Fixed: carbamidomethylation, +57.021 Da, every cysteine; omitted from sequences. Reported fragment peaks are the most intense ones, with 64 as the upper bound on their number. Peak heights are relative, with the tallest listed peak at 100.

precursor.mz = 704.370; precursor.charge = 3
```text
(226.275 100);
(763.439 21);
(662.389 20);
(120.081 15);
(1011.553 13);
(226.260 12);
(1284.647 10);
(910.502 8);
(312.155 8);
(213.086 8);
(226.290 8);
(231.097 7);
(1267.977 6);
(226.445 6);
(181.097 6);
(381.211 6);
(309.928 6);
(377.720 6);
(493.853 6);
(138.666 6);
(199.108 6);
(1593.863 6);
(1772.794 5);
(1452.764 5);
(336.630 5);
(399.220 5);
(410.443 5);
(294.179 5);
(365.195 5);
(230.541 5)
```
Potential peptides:
#1 ETVPTLSVSGETFTGTMILK - 90%
PTMs: none
Elemental formula: C93H155N21O32S
Backbone bonds with an ion: 6 of 19
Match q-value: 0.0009
Protein's organism: Chlamydomonas reinhardtii
Neutral mass: 2110.088 Da
Order not fixed by the main ion series: E1-T2, V3-V8, S9-E11, G15-K20
Fragment ions: 662.389 (y6); 763.439 (y7); 910.502 (y8); 1011.553 (y9); 1284.647 (y12); 231.097 (b2); 294.179 (y5-H2O(2+)); 213.086 (b2-H2O); 312.155 (b3-H2O); 399.220 (int. TVPT); 120.081 (Imm-F)

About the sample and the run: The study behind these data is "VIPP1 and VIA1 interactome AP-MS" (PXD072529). The study covers Synechocystis sp. PCC 6803 and Chlamydomonas reinhardtii. Sample details: extract: co-immunoprecipitation eluate, in-gel trypsin digest. Protease: trypsin. Fragmentation: HCD.